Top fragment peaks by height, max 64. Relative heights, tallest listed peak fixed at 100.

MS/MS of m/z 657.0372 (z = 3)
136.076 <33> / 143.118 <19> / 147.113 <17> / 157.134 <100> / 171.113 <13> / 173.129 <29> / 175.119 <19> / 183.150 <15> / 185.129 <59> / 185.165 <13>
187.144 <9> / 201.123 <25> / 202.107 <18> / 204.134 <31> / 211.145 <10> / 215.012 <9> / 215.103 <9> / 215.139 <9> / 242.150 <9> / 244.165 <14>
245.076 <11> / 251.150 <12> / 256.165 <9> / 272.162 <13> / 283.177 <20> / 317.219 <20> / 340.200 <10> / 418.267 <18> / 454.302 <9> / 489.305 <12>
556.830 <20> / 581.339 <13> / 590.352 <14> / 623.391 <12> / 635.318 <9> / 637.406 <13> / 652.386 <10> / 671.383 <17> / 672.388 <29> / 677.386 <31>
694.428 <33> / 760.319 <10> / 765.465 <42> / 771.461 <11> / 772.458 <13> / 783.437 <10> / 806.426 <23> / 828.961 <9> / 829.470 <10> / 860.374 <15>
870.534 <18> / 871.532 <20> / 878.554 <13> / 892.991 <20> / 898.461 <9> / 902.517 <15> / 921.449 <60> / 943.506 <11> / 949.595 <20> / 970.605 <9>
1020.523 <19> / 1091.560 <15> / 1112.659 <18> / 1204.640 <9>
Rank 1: AIAGPGKGILAVDESTATIGK
Match confidence: confident
Modified residues: none; Molecular formula: C86H149N23O29; Theoretical neutral mass: 1968.0892 Da; Error: +0.3 ppm; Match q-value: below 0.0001; Protein match: Fructose-bisphosphate aldolase (FBA1, D7FNZ9); Organism: Ectocarpus siliculosus
Peak identities: a_2 (157.134); y_9 (921.449); b_2 (185.129); b_9 (765.465); y_7 (677.386); y_2 (204.134); y_4-NH3^2+ (201.123); y_8 (806.426); y_19^2+ (892.991); y_3 (317.219); int. PGK (283.177); y_10 (1020.523); int. GI-CO (143.118); y_4 (418.267); y_1 (147.113); y_11 (1091.560); y_6 (590.352); int. GI (171.113); b_10 (878.554); int. TIG (272.162); y_5 (489.305); int. DE (245.076); b_8 (652.386); int. GPGK (340.200); int. IAG (242.150); int. TI (215.139); b_3 (256.165); int. TI-CO (187.144); int. VD (215.103); y_17^2+ (828.961); y_12 (1204.640)

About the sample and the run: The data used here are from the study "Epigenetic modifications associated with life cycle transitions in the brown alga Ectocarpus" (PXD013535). The origin of the sample is Ectocarpus siliculosus. Conditions of this sample: strain: Ec32; material: histones from isolated nuclei; extract: acid-extracted histones, SDS-PAGE gel band, protease digest. Protease used: trypsin. The spectra come from Q Exactive HF-X, and fragmentation was by HCD.